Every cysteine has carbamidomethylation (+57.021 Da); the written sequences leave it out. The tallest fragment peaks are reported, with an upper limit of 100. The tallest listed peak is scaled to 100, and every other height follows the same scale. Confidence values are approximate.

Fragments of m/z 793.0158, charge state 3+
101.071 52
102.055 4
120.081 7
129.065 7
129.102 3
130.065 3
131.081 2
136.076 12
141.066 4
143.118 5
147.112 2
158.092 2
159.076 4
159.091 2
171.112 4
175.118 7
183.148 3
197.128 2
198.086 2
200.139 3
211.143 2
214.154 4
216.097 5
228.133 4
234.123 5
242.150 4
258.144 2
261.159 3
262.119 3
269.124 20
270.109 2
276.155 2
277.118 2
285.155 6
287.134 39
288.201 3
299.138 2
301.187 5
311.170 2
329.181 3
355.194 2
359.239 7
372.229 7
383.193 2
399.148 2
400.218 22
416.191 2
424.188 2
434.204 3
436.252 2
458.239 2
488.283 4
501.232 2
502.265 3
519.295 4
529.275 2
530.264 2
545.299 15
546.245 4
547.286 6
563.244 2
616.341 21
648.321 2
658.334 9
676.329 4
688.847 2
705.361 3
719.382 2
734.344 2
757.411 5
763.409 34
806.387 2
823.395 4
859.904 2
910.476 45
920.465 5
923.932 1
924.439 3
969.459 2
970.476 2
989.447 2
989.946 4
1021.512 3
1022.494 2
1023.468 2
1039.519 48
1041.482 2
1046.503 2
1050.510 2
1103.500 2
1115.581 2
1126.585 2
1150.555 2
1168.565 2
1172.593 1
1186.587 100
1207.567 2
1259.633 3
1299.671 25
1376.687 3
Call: NFDFM[+15.9949]SPWEGTEYVLPGDEK 0.90
Formula: C108H149N23O36S | Calculated monoisotopic mass: 2376.0256 Da | Explained intensity: 9% | Cleavages seen: 8 of 19 | Neutral mass: 2376.026 Da | Order not fixed by the main ion series: N1-F2, D3-E9, T11-E12, L15-D18
Annotated peaks: 102.055 is E immonium | 120.081 is F immonium | 129.102 is y1-H2O | 136.076 is Y immonium | 147.112 is y1 | 159.091 is W immonium | 234.123 is a2 | 258.144 is y2-H2O | 262.119 is b2 | 276.155 is y2 | 658.334 is y6 | 757.411 is y7 | 920.465 is y8 | 1150.555 is y10 | 1207.567 is y11
Likely also present: ASQIFEFFAGEALR (2+), giving 159.076 is b2 | 175.118 is y1 | 287.134 is b3 | 288.201 is y2 | 359.239 is y3 | 400.218 is b4 | 488.283 is y4 | 545.299 is y5 | 547.286 is b5 | 616.341 is y6 | 676.329 is b6 | 763.409 is y7 | 823.395 is b7 | 910.476 is y8 | 1039.519 is y9 | 1186.587 is y10 | 1299.671 is y11

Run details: FASP (pure cultures, matrix 1) or S-Trap (matrices 2, 3) lysis and tryptic digestion, C18 desalting; peptides mixed at defined ratios; 1 µg on 75 cm C18 nanoLC, 140 min gradient, Orbitrap Exploris 480 DDA top15. enzyme=trypsin. Run on Orbitrap Exploris 480, fragmented with HCD.